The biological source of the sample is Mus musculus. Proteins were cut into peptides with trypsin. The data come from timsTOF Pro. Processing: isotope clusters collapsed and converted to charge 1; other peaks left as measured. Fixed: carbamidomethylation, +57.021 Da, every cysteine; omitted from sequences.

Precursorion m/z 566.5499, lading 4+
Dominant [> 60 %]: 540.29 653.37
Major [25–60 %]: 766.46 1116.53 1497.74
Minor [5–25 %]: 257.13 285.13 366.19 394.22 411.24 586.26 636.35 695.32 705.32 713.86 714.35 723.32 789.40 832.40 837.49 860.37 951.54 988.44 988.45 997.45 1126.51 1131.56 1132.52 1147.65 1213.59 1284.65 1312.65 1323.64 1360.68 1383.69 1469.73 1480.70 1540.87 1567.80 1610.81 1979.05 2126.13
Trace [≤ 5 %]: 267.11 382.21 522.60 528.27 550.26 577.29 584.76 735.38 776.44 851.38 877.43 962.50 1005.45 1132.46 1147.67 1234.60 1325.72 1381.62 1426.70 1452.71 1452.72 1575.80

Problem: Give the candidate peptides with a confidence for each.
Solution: HFVDSHHQKPVNAIIEHVR (99%)

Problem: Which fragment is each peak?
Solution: a2 = 257.13 | internal EH = 267.11 | b2 = 285.13 | b3-H2O = 366.19 | internal PVNA = 382.21 | y3-NH3 = 394.22 | y3 = 411.24 | y4 = 540.29 | b9-NH3^2 = 550.26 | b5 = 586.26 | y5-NH3 = 636.35 | y5 = 653.37 | a6 = 695.32 | b6-H2O = 705.32 | b12^2 = 713.86 | b6 = 723.32 | y6 = 766.46 | y7 = 837.49 | b7 = 860.37 | y8 = 951.54 | b8 = 988.44 | b9 = 1116.53 | y10 = 1147.65 | b10 = 1213.59 | a11 = 1284.65 | b11 = 1312.65 | b12 = 1426.70 | a13 = 1469.73 | b13-NH3 = 1480.70 | b13 = 1497.74 | y13 = 1540.87 | b14 = 1610.81 | y17 = 1979.05 | y18 = 2126.13

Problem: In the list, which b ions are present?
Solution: b2, b5, b6, b7, b8, b9, b10, b11, b12, b13 and b14.

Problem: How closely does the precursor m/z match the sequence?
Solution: Theoretical m/z 566.5515; mass error -2.9 ppm.